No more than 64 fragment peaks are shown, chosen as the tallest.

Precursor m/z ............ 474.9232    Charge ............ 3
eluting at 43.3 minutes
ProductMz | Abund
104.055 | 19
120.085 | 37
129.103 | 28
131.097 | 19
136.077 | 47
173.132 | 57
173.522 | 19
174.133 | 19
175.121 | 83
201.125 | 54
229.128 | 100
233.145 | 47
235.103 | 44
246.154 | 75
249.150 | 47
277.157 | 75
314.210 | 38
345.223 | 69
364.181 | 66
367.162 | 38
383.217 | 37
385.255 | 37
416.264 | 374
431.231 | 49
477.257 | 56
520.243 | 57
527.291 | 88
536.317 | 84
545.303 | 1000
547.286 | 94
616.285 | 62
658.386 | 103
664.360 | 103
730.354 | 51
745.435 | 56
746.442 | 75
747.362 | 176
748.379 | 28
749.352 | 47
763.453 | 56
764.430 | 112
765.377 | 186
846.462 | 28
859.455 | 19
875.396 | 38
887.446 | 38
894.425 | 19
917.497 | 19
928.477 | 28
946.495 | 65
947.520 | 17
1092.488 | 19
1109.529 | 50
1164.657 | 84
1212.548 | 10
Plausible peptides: {"ISIYSNSIEAVAR": "very strong, 99%"}
PTMs: none; Formula: C62H103N17O21; Monoisotopic mass: 1421.7514 Da; Mass error: -2.6 ppm; Backbone bonds with an ion: 11 of 12; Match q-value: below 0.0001; Observed mass: 1421.748 Da
Identified fragments: 136.077: imm(Y), 173.132: a2, 174.133: a2 isotope, 175.121: y1, 201.125: b2, 229.128: y2-NH3, 246.154: y2, 277.157: internal IY, 314.210: b3, 345.223: y3, 364.181: internal SIY, 416.264: y4, 477.257: b4, 527.291: y5-H2O, 545.303: y5, 658.386: y6, 745.435: y7, 747.362: b7-H2O, 748.379: b7-NH3, 765.377: b7, 859.455: y8, 928.477: y9-H2O, 946.495: y9, 1109.529: y10

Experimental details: enzyme=trypsin.